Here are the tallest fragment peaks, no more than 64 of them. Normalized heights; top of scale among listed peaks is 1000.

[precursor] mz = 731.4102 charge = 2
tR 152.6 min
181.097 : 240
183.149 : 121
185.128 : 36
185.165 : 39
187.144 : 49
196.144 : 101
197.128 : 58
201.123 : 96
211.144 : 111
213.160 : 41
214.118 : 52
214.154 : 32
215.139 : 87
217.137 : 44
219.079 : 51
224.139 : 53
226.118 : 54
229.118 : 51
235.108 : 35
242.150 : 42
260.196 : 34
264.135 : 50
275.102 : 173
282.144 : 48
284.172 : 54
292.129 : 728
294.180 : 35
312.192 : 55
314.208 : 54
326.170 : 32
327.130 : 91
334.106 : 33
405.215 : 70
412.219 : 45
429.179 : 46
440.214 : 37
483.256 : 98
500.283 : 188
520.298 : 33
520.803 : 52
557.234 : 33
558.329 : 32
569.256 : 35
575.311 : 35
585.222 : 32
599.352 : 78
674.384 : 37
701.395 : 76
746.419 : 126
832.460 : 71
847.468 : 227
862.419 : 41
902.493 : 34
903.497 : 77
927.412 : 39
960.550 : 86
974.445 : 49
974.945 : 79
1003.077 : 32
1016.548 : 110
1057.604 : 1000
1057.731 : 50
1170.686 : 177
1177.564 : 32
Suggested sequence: YQLPLTFVPVER
Confidence: near certain, 99%
PTMs: none
Molecular formula: C70H108N16O18
Theoretical neutral mass: 1460.8028 Da
Bond coverage: 7 of 11
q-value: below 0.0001
From protein: Maltokinase (treS, Q8KAR7)
Protein positions: 642-653
Species: Chlorobaculum tepidum
Residues whose order the peaks leave open: Y1-Q2, P9-R12
Annotation:
181.097 : 240 <unknown>
183.149 : 121 <internal-LP-CO>
185.128 : 36 <unknown>
185.165 : 39 <unknown>
187.144 : 49 <internal-LT-CO>
196.144 : 101 <unknown>
197.128 : 58 <internal-VP>
201.123 : 96 <internal-VE-CO>
211.144 : 111 <internal-LP>
213.160 : 41 <unknown>
214.118 : 52 <unknown>
214.154 : 32 <internal-QL-CO>
215.139 : 87 <internal-LT>
217.137 : 44 <unknown>
219.079 : 51 <unknown>
224.139 : 53 <unknown>
226.118 : 54 <unknown>
229.118 : 51 <internal-VE>
235.108 : 35 <unknown>
242.150 : 42 <internal-QL>
260.196 : 34 <unknown>
264.135 : 50 <a2>
275.102 : 173 <b2-NH3>
282.144 : 48 <unknown>
284.172 : 54 <unknown>
292.129 : 728 <b2>
294.180 : 35 <internal-PLT-H2O>
312.192 : 55 <internal-PLT>
314.208 : 54 <unknown>
326.170 : 32 <internal-PVE>
327.130 : 91 <unknown>
334.106 : 33 <unknown>
405.215 : 70 <b3>
412.219 : 45 <unknown>
429.179 : 46 <unknown>
440.214 : 37 <unknown>
483.256 : 98 <y4-NH3>
500.283 : 188 <y4>
520.298 : 33 <y9-H2O++>
520.803 : 52 <unknown>
557.234 : 33 <unknown>
558.329 : 32 <internal-PLTFV>
569.256 : 35 <unknown>
575.311 : 35 <unknown>
585.222 : 32 <unknown>
599.352 : 78 <y5>
674.384 : 37 <unknown>
701.395 : 76 <unknown>
746.419 : 126 <y6>
832.460 : 71 <unknown>
847.468 : 227 <y7>
862.419 : 41 <unknown>
902.493 : 34 <unknown>
903.497 : 77 <unknown>
927.412 : 39 <unknown>
960.550 : 86 <y8>
974.445 : 49 <unknown>
974.945 : 79 <unknown>
1003.077 : 32 <unknown>
1016.548 : 110 <unknown>
1057.604 : 1000 <y9>
1057.731 : 50 <unknown>
1170.686 : 177 <y10>
1177.564 : 32 <unknown>

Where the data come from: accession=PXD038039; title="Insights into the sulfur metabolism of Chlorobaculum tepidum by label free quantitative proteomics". This one is from Chlorobaculum tepidum TLS. Experimental condition: material: whole cell lysate; time: 20 hours post incubation. For digestion, trypsin was used. The spectra were recorded with HCD fragmentation.